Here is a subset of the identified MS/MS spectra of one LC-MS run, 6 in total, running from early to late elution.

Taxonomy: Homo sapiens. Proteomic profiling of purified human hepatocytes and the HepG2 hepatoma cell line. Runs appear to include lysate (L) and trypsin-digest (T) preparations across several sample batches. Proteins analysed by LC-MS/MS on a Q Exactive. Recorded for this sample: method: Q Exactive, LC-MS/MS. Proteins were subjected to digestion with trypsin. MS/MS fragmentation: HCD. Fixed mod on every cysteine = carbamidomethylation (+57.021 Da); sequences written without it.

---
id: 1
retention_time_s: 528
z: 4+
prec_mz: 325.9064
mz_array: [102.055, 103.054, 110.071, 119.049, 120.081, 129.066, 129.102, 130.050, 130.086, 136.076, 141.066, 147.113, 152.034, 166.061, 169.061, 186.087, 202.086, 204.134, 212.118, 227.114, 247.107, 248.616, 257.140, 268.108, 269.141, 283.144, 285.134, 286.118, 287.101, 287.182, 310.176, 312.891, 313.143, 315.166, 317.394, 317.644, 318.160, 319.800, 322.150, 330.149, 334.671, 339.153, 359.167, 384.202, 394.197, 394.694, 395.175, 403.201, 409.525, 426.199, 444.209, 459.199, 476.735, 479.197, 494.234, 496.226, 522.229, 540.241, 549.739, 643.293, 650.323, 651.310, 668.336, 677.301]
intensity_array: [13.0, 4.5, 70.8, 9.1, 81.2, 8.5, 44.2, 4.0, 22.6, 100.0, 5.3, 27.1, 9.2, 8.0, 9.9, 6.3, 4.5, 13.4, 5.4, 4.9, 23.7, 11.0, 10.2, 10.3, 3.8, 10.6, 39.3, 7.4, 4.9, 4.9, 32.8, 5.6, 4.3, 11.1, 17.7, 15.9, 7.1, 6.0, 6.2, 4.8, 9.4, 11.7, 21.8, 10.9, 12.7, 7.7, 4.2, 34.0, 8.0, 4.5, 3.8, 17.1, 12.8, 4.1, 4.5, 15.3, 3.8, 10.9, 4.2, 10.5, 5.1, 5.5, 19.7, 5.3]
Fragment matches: imm. Y (136.08), imm. F (120.08), imm. H (110.07), y1-H2O (129.10), internal FH (285.13), y6++ (403.20), y2 (310.18), y1 (147.11), y1-NH3 (130.09), internal SRD (359.17), y5 (668.34), internal HSRD (496.23), y7++ (476.74), y6-H2O++ (394.20), internal FH-CO (257.14), b2-NH3 (169.06), y5++ (334.67), y7+++ (318.16), b2 (186.09), y5-NH3 (651.31), y5-H2O (650.32), b4-NH3 (479.20), internal SRDY (522.23)
Candidates, best first: {"GQYFHSRDYK": 0.99}
Modified residues: none
Mass error: -2.4 ppm

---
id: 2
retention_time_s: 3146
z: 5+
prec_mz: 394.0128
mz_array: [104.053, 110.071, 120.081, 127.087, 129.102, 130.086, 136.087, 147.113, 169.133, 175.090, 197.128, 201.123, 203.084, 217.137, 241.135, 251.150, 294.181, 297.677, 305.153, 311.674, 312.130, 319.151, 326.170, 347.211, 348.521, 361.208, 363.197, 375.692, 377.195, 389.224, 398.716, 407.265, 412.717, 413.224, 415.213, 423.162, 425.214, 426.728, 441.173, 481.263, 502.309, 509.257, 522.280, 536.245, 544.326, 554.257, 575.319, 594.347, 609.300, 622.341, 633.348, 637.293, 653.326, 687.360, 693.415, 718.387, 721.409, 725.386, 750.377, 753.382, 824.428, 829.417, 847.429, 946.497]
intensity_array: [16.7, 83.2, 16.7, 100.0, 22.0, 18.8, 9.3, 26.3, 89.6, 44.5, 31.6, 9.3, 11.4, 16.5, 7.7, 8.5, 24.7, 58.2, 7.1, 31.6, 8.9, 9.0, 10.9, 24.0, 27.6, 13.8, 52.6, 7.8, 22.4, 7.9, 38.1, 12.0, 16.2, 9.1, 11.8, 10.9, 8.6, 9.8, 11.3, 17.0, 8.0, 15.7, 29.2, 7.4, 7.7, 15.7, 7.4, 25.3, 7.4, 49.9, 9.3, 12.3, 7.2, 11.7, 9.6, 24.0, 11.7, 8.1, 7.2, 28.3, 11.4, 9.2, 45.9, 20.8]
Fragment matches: imm. H (110.07), y7 (847.43), a2 (175.09), y9++ (522.28), y9+++ (348.52), y1 (147.11), y2 (294.18), y6 (718.39), y1-H2O (129.10), y8 (946.50), y1-NH3 (130.09), imm. M (104.05), imm. F (120.08), b7++ (412.72), internal SRQH (509.26), internal PVESSH (637.29), y3 (407.27), y7-H2O++ (415.21), b6 (687.36), b2 (203.08), internal ESSH (441.17), internal PVE (326.17), y7-H2O (829.42), internal SSH (312.13), internal SSHL (425.21), y4 (544.33)
Candidates, best first: {"AMLSRQHVPVESSHLFK": 0.99}
Modified residues: none
Mass error: +1.1 ppm

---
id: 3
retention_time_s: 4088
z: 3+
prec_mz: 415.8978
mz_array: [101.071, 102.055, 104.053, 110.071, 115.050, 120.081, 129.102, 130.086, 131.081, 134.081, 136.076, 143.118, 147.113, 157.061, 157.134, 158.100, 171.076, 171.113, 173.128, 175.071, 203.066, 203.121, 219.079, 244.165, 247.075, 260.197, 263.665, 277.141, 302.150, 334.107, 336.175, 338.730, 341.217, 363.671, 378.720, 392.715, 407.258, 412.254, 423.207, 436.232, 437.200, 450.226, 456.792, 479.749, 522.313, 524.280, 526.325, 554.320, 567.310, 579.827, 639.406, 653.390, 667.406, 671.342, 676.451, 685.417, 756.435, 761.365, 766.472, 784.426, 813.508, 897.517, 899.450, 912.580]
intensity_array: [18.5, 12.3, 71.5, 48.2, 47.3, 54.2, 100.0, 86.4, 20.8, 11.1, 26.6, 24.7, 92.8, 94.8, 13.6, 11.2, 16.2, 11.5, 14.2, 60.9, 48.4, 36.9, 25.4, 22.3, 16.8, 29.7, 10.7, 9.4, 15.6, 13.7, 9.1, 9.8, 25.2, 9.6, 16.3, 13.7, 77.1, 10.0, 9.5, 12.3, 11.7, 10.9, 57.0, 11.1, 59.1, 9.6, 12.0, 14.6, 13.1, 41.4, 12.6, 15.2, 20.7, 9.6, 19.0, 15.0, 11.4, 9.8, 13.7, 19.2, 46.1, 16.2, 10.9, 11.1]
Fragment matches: y1-H2O (129.10), y1 (147.11), y1-NH3 (130.09), y6++ (407.26), imm. M (104.05), a2 (175.07), y8++ (522.31), y7++ (456.79), imm. F (120.08), b2 (203.07), imm. H (110.07), y6 (813.51), y9++ (579.83), y2 (260.20), internal DM-CO (219.08), y5 (676.45), internal DM (247.08), internal HRFL (554.32), b3 (334.11), y7 (912.58), y5++ (338.73), internal MVHR (524.28), b6++ (363.67)
Candidates, best first: {"SDMVHRFLLK": 0.99}
Modified residues: none
Mass error: +1.3 ppm

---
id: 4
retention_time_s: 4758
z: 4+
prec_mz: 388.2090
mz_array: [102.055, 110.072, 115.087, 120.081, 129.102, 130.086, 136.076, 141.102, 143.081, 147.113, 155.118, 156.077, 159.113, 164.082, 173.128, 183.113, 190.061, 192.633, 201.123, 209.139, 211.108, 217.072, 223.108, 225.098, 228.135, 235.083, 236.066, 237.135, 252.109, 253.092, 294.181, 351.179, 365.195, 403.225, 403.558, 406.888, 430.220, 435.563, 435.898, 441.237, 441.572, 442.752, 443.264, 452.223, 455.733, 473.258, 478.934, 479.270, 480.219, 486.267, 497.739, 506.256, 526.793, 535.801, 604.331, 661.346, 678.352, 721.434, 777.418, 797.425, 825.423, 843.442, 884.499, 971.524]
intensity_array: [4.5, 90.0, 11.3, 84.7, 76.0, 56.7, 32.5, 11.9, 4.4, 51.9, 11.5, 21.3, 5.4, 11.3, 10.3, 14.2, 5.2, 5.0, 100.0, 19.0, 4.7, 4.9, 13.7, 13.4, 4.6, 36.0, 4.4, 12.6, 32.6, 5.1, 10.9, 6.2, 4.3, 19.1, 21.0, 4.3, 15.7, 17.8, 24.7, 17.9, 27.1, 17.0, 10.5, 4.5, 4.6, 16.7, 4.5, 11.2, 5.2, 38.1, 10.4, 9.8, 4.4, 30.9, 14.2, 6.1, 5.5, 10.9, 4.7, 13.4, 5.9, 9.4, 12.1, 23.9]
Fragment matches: imm. H (110.07), imm. F (120.08), y1-H2O (129.10), y1-NH3 (130.09), y1 (147.11), y8++ (486.27), imm. Y (136.08), y9++ (535.80), y11+++ (441.57), y8 (971.52), y10+++ isotope (403.56), y10+++ (403.23), internal HV-CO (209.14), y7++ (442.75), y10++ (604.33), internal N[Deamidated]H-CO (225.10), internal HV (237.14), y7 (884.50), y6 (721.43), y2 (294.18), b4 (480.22), internal N[Deamidated]H (253.09), b2-NH3 (211.11), b2 (228.14), a4 (452.22), y9-H2O++ (526.79)
Candidates, best first: {"NLN[Deamidated]HVSYGRLTFK": 0.90, "N[Deamidated]LNHVSYGRLTFK": 0.10}
Modified residues: deamidation on N3
Mass error: +1.3 ppm

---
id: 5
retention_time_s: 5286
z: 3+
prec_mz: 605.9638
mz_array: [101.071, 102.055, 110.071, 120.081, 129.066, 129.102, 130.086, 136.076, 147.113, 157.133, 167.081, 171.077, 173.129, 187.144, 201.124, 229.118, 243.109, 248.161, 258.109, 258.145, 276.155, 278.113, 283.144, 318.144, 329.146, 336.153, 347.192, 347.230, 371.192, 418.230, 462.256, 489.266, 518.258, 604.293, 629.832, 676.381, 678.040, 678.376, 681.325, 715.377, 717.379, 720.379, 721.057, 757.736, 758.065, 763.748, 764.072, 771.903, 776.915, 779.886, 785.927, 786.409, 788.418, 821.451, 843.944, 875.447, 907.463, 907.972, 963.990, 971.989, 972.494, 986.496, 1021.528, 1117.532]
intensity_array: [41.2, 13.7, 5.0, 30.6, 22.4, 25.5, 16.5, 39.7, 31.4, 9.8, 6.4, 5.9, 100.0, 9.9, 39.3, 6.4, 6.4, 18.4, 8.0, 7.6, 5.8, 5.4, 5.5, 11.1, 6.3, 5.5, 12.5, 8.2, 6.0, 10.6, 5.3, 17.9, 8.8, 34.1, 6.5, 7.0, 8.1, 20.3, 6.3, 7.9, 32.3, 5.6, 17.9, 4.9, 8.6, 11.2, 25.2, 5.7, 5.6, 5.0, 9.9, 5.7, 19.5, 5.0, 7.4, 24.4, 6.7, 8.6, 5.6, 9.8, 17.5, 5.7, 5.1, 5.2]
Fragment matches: a2 (173.13), imm. Q (101.07), imm. Y (136.08), b2 (201.12), y6 (604.29), y7 (717.38), y1 (147.11), imm. F (120.08), y1-H2O (129.10), y9 (875.45), y8 (788.42), y5 (489.27), y1-NH3 (130.09), imm. E (102.06), y3 (347.19), internal TSF-H2O (318.14), y4 (418.23), b5-H2O (518.26), internal DAA (258.11), y2-H2O (258.15), internal NQ (243.11), internal ID (229.12), internal DAAA (329.15), b6-H2O (681.33), b4-H2O (371.19), y2 (276.16), internal TSF (336.15), internal YN (278.11)
Candidates, best first: {"TVTSFYNQSAIDAAAEK": 0.99}
Modified residues: none
Mass error: +0.5 ppm

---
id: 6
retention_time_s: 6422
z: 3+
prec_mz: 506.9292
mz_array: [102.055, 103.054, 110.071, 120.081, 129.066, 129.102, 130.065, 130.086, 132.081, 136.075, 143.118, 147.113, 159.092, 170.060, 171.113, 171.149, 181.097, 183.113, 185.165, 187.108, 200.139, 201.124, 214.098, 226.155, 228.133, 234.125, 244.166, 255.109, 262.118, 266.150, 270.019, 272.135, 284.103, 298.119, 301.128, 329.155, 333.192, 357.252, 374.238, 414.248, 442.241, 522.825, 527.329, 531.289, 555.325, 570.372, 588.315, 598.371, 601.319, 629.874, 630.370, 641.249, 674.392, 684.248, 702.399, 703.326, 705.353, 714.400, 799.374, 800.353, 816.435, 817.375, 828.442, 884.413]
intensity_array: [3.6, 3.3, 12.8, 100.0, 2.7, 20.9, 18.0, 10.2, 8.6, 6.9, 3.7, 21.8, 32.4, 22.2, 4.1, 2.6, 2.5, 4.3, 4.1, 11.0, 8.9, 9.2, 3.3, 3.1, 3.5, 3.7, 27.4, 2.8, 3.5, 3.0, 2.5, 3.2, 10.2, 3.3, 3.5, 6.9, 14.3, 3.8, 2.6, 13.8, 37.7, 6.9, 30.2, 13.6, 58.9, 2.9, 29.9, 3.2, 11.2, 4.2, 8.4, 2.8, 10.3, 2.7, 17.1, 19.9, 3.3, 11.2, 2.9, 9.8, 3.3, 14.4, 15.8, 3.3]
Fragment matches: imm. F (120.08), b5 (555.33), b4 (442.24), imm. W (159.09), a5 (527.33), y5 (588.32), y1 (147.11), y1-H2O (129.10), b6 (702.40), y2 (333.19), a4 (414.25), y4 (531.29), y1-NH3 (130.09), y7-NH3 (800.35), b3 (329.16), internal GI (171.11), internal FN-CO (234.13), internal GI-CO (143.12), internal FN (262.12), b7 (816.44), b2 (272.14), y4++ (266.15), y7-H2O (799.37), b2-NH3 (255.11)
Candidates, best first: {"DRGIIFNN[Deamidated]GPTWK": 0.98}
Modified residues: deamidation on N8
Mass error: +2.0 ppm